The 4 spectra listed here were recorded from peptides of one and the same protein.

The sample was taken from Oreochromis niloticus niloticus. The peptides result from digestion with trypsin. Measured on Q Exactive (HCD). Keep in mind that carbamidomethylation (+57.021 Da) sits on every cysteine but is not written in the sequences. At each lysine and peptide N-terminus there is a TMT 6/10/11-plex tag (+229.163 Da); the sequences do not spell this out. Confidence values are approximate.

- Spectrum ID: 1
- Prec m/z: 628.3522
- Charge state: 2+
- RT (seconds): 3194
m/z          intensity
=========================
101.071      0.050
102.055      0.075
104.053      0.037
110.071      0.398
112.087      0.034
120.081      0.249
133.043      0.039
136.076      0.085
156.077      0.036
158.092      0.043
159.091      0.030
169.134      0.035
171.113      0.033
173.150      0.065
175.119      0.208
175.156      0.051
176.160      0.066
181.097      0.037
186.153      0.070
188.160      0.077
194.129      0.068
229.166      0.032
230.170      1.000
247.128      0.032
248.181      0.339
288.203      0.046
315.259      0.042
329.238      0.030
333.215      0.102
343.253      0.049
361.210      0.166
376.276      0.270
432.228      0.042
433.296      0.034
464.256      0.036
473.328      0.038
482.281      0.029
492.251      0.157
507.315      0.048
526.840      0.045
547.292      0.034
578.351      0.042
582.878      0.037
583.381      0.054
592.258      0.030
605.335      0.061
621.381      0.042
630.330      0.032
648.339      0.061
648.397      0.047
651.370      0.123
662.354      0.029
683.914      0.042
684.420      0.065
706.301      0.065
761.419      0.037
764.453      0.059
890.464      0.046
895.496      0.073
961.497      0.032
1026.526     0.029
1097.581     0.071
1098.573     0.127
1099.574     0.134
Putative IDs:
* MMIGSMK [0.99]
Fragment annotation: {"104.053": "M immonium", "230.170": "intact tag", "333.215": "a1", "361.210": "b1", "376.276": "y1", "464.256": "a2", "492.251": "b2", "507.315": "y2", "605.335": "b3", "651.370": "y4", "662.354": "b4", "764.453": "y5", "895.496": "y6"}

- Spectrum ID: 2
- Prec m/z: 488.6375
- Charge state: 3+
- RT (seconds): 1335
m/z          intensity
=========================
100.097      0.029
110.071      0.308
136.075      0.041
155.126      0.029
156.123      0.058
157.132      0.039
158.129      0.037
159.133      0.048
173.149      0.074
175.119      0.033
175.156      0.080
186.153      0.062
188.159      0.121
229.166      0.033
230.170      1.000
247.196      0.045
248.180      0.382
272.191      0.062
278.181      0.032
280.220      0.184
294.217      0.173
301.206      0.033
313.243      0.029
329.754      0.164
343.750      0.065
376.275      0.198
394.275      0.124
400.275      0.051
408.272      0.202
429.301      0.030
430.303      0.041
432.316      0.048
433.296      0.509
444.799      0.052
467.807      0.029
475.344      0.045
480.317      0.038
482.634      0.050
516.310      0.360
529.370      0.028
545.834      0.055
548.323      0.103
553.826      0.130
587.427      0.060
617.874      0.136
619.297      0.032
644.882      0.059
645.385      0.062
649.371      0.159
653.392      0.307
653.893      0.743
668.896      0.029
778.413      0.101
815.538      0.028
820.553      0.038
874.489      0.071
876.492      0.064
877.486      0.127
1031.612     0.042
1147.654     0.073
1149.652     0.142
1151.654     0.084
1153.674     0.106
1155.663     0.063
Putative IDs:
* KVETDGK [0.99]
Fragment annotation: {"230.170": "intact tag", "294.217": "b1++", "343.750": "b2++", "376.275": "y1", "408.272": "b3++", "433.296": "y2", "482.634": "parent-H2O+++", "516.310": "b5++", "548.323": "y3", "587.427": "b1", "649.371": "y4", "778.413": "y5", "815.538": "b3", "877.486": "y6", "1031.612": "b5"}

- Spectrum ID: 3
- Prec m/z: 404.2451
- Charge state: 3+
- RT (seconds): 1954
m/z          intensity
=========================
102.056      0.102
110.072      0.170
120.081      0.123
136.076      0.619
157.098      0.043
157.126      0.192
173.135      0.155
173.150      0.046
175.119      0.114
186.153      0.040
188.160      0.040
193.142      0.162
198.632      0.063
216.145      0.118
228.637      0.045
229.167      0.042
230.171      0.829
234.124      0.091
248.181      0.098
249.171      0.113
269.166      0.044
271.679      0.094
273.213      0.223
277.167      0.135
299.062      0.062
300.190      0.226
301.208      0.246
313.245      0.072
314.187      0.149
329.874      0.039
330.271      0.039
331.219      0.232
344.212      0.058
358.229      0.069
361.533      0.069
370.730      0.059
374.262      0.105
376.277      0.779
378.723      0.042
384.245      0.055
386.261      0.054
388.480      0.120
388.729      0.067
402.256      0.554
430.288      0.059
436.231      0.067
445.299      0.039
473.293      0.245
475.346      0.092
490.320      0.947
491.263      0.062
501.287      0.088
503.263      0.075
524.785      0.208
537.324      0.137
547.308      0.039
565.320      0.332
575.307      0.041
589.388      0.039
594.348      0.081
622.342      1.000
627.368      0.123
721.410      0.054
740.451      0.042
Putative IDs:
* ATYGVNK [0.99]
Fragment annotation: {"136.076": "Y immonium", "157.098": "internal GV", "230.171": "intact tag", "273.213": "a1", "301.208": "b1", "374.262": "a2", "376.277": "y1", "384.245": "b2-H2O", "402.256": "b2", "473.293": "y2-NH3", "490.320": "y2", "537.324": "a3", "547.308": "b3-H2O", "565.320": "b3", "589.388": "y3", "594.348": "a4", "622.342": "b4", "721.410": "b5"}

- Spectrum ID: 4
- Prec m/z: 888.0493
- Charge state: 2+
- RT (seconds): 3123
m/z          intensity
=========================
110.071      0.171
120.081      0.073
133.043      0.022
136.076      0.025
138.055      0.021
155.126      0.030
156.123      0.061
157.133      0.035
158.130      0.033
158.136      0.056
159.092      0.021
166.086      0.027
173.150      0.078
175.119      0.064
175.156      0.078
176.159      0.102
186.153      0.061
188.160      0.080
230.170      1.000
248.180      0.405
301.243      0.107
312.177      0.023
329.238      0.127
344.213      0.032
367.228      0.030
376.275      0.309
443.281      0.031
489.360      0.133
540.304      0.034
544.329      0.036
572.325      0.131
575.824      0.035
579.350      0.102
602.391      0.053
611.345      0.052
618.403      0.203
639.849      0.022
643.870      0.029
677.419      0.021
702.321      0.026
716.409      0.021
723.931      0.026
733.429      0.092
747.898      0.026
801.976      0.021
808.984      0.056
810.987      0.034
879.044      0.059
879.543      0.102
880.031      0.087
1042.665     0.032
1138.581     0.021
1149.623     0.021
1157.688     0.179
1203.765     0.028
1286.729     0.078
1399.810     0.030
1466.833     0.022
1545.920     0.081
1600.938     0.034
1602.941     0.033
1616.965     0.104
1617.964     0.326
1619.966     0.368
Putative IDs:
* VNELKDELK [0.99]
Fragment annotation: {"230.170": "intact tag", "301.243": "a1", "329.238": "b1", "376.275": "y1", "443.281": "b2", "489.360": "y2", "544.329": "a3", "572.325": "b3", "579.350": "b6++", "602.391": "y6++", "618.403": "y3", "643.870": "b7++", "723.931": "y8++", "733.429": "y4", "879.044": "parent-H2O++", "879.543": "parent-H2O++ iso1", "1042.665": "b5", "1157.688": "b6", "1203.765": "y6", "1286.729": "b7", "1399.810": "b8"}

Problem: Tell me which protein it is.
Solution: Heterogeneous nuclear ribonucleoprotein U (HNRNPU, I3IY99).

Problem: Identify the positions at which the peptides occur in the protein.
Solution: VNELKDELK (11-19), ATYGVNK (249-255), MMIGSMK (461-467), KVETDGK (544-550).

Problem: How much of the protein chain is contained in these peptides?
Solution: Coverage by residue: 30 of 800 (4%).